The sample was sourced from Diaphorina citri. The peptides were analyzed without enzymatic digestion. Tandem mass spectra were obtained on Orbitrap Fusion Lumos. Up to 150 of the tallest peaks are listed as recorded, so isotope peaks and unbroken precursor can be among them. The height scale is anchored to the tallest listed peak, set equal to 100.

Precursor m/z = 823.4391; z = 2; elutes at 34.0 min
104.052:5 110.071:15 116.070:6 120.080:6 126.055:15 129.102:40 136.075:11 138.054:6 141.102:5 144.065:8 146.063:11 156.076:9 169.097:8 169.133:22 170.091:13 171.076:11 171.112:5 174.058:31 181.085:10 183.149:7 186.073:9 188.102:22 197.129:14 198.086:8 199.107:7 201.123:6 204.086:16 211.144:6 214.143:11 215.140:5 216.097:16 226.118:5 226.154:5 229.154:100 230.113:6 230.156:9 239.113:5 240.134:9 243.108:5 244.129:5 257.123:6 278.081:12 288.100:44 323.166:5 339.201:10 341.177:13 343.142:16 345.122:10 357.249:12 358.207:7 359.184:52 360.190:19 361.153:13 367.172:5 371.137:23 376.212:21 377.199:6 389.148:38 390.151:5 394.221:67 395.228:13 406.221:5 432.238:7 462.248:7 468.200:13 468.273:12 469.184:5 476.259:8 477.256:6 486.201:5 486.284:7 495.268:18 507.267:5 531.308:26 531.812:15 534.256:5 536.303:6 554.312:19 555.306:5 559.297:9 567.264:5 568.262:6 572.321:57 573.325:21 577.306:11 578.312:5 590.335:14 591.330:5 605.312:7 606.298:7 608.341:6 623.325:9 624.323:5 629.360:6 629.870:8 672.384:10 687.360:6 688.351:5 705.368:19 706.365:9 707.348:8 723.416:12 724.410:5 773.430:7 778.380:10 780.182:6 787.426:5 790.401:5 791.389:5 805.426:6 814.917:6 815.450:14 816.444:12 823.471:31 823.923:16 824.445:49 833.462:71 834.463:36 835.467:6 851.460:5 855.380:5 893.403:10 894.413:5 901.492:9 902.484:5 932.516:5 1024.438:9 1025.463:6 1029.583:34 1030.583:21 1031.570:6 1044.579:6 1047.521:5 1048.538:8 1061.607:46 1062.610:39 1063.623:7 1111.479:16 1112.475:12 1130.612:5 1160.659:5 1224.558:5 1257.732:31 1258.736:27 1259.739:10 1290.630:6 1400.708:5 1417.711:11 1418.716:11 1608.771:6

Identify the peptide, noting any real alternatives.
{"(ac)-MNTPVPIQHTQKPL": "99%"}

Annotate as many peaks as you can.
229.154 y2, 357.249 y3, 723.416 y6, 1061.607 y9, 531.308 y9 2+, 1257.732 y11, 174.058 b1, 288.100 b2, 389.148 b3, 486.201 b4, 1417.711 b12, 211.144 y2-H2O, 833.462 y7-H2O, 1044.579 y9-NH3, 371.137 b3-H2O, 567.264 b5-H2O, 778.380 b7-NH3, 1400.708 b12-NH3, 146.063 a1, 361.153 a3, 814.917 p-NH3 2+, 169.133 internal-PV-CO, 171.112 internal-TP-CO, 188.102 internal-NT-CO, 197.129 internal-PV, 198.086 internal-NT-H2O, 199.107 internal-TP, 216.097 internal-NT, 226.154 internal-KP, 230.113 internal-TQ, 239.113 internal-HT, 339.201 internal-PIQ, 358.207 internal-TQK, 367.172 internal-QHT, 395.228 internal-TPVP, 476.259 internal-PIQH, 495.268 internal-HTQK, 577.306 internal-PIQHT, 672.384 internal-PVPIQH, 705.368 internal-PIQHTQ, 104.052 imm. M, 110.071 imm. H, 230.156 y2 isotope, 390.151 b3 isotope, 531.812 y9 2+ isotope, 578.312 internal-PIQHT isotope, 706.365 internal-PIQHTQ isotope, 834.463 y7-H2O isotope, 835.467 y7-H2O 2nd isotope, 1062.610 y9 isotope, 1063.623 y9 2nd isotope, 1258.736 y11 isotope, 1259.739 y11 2nd isotope, 1418.716 b12 isotope

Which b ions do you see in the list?
b1, b2, b3, b4 and b12.

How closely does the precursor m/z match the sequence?
The computed m/z is 823.4402; the error is therefore -1.3 ppm.

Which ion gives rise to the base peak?
The m/z 229.154 peak is y2, meaning the last 2 residues (PL), charge 1+.